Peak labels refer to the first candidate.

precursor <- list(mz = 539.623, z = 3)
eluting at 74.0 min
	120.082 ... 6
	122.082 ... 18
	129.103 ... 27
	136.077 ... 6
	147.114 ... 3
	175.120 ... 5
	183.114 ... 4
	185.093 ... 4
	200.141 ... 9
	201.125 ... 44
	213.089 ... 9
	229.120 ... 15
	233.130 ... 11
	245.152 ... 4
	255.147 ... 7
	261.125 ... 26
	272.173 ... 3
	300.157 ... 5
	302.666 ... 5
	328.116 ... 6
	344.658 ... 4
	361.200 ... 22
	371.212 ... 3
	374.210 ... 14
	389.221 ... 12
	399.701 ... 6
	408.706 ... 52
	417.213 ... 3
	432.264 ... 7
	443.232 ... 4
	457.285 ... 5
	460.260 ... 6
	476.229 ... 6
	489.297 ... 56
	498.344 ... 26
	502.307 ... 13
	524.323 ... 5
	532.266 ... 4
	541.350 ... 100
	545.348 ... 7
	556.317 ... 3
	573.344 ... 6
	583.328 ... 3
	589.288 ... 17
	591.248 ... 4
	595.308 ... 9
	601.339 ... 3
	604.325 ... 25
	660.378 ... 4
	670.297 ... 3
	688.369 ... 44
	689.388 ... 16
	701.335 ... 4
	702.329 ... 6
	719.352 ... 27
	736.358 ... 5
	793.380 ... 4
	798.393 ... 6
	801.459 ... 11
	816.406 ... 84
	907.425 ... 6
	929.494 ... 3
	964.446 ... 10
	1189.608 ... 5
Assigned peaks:
129.10 y1-H2O
136.08 imm Y
147.11 y1
185.09 internal PD-CO
200.14 internal AK
201.13 a2
213.09 internal PD
229.12 b2
233.13 internal PY-CO
245.15 y3²⁺
261.13 internal PY
300.16 b3
302.67 y4²⁺
328.12 internal PDD
374.21 internal PYI
389.22 internal KPY
399.70 y6-H2O²⁺
408.71 y6²⁺
460.26 internal AKPY
489.30 y3
502.31 internal KPYI
595.31 y9²⁺
604.33 y4
660.38 a6
670.30 internal PDDWR
688.37 b6
701.34 y5-H2O
702.33 y5-NH3
719.35 y5
798.39 y6-H2O
801.46 b7
816.41 y6
929.49 y7
1189.61 y9
Leading candidate: DLAKPYIPDDWRK, 99%
Modified residues: none; Molecular formula: C75H113N19O21; Monoisotopic mass: 1615.8358 Da; Intensity explained: 64%; Observed mass: 1615.847 Da; Order not shown by the fragments: D1-L2, P5-Y6, W11-R12

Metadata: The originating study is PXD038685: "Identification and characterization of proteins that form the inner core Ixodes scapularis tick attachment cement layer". Organisms in this study: Ixodes scapularis and Oryctolagus cuniculus. Sample conditions: extract: urea protein extract, trypsin digest. The digesting enzyme was trypsin. Mass spectrometer used: Q Exactive HF.